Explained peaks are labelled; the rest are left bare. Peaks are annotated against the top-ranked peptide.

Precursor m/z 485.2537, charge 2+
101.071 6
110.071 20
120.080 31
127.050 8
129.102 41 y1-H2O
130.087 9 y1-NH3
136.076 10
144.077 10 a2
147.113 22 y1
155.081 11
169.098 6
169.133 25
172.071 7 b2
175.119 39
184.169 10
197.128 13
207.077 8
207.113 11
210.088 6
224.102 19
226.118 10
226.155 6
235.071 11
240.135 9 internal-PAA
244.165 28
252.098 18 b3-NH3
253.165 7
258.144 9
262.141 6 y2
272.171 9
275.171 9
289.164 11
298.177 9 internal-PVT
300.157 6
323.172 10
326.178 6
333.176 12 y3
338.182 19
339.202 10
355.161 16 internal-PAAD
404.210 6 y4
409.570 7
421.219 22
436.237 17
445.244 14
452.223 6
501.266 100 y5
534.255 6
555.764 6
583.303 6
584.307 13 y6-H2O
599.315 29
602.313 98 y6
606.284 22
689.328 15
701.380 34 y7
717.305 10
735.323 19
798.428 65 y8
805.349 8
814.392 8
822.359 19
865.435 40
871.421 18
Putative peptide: NGPVTPAADK (prob. 99%)
Molecular formula: C41H68N12O15; Matched intensity: 42%; Measured neutral mass: 968.493 Da

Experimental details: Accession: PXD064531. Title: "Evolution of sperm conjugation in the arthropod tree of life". Sample details: organism: Cuerna striata; material: spermatostyles (pooled from several males); extract: SDS-PAGE gel slice, in-gel tryptic digest; fraction: gel slice 3. Proteins were digested with trypsin. Mass spectrometer: Orbitrap Fusion Lumos.